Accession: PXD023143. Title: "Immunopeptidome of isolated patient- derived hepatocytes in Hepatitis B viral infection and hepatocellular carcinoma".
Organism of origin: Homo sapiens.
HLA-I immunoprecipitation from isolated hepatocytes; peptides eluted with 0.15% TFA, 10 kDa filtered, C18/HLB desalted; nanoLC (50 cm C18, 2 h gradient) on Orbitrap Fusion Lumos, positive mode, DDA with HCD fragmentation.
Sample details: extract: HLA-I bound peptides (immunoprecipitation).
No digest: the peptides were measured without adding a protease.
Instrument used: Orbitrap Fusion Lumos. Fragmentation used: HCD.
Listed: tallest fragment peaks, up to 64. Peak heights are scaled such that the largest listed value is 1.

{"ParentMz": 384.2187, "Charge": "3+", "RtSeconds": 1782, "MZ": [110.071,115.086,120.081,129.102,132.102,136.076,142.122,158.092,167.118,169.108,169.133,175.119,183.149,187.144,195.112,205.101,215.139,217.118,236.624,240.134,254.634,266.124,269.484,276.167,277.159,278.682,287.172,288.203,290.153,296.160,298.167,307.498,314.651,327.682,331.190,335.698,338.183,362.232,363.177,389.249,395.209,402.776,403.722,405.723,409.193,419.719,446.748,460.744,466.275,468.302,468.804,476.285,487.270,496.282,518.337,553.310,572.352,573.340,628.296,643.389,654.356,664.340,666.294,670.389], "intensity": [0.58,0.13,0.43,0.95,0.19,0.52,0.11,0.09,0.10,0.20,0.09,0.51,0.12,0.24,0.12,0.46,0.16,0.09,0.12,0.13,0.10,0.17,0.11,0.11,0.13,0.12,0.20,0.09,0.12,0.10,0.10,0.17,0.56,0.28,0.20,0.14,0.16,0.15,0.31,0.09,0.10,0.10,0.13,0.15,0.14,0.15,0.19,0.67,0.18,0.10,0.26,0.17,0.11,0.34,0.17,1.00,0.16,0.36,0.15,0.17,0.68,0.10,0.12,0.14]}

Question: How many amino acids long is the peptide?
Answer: Peptide length = 10 residues.

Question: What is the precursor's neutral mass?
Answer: Subtract 1.00728 from the m/z and multiply the result by 3: 1149.634 Da.

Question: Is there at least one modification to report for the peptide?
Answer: No, none.

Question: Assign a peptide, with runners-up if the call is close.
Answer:
1) HRDVAARNVL, 99%

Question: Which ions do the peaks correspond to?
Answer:
132.102 y1
572.352 y5
643.389 y6
409.193 b3
205.101 b3^2+
254.634 b4^2+
290.153 b5^2+
403.722 b7^2+
460.744 b8^2+
395.209 b7-NH3^2+
110.071 imm H

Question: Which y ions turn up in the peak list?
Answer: y1, y5 and y6.

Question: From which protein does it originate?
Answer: Macrophage colony-stimulating factor 1 receptor (CSF1R, P07333), residues 776 to 785.

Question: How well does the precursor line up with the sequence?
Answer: The calculated value is m/z 384.2195, and the resulting error is -2.1 ppm.